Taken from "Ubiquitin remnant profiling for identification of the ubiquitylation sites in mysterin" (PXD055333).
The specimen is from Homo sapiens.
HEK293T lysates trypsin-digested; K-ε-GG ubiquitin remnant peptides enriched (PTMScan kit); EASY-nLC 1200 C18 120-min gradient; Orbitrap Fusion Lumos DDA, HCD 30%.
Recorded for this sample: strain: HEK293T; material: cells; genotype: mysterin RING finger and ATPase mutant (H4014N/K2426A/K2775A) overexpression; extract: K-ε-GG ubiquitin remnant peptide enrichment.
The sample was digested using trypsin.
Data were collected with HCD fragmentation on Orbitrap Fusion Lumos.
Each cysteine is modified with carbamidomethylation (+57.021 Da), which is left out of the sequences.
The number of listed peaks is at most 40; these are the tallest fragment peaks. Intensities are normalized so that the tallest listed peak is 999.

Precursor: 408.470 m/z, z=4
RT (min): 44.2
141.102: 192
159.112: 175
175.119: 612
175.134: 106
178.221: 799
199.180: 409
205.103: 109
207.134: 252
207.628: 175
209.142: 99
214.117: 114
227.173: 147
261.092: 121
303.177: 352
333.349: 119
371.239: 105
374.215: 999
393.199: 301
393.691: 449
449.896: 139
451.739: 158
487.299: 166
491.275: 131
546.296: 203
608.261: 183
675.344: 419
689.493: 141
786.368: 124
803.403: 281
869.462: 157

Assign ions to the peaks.
y1	175.119
y4	546.296
y5	675.344
y6	803.403
y7(2+)	451.739
b2	227.173
y3-NH3(2+)	207.628
y6-NH3	786.368
y6-H2O(2+)	393.199
y6-NH3(2+)	393.691
a2	199.180
int(EM)	261.092

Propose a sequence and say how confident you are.
LIK(+114.04)EMVQEDQKR
Confidence in the match: confident

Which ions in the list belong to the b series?
b2.

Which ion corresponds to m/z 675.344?
The ion y5 accounts for m/z 675.344: the last 5 residues (EDQKR), charge 1+.